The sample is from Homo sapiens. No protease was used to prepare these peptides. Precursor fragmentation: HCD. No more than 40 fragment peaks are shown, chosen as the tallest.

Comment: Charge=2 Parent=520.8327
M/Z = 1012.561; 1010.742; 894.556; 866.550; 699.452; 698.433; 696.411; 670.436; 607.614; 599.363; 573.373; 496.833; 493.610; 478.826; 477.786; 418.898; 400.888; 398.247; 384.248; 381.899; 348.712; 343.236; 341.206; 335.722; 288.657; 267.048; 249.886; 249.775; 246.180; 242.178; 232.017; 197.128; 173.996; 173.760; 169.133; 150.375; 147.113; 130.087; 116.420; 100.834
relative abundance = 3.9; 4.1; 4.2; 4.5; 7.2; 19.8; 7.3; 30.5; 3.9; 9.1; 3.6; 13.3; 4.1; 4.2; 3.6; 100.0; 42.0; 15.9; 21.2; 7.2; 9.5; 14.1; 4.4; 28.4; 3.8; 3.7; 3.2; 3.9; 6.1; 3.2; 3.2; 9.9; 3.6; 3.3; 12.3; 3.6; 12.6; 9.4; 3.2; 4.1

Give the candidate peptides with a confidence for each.
RVKTNVPVK (prob. 0.98)

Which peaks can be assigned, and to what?
* 130.09 = y1-NH3+
* 147.11 = y1+
* 246.18 = y2+
* 341.21 = b6-NH3++
* 343.24 = y3+
* 384.25 = y7-H2O++
* 398.25 = b7++
* 599.36 = b5+
* 670.44 = a6+
* 698.43 = b6+
* 866.55 = y8-H2O+
* 894.56 = b8+

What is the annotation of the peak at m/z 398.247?
Assignment for m/z 398.247: b7++, i.e. the first 7 residues (RVKTNVP), charge 2+.

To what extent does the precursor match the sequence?
That is an error of +0.6 ppm, since the calculated m/z is 520.8324.

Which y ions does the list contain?
y1, y2 and y3.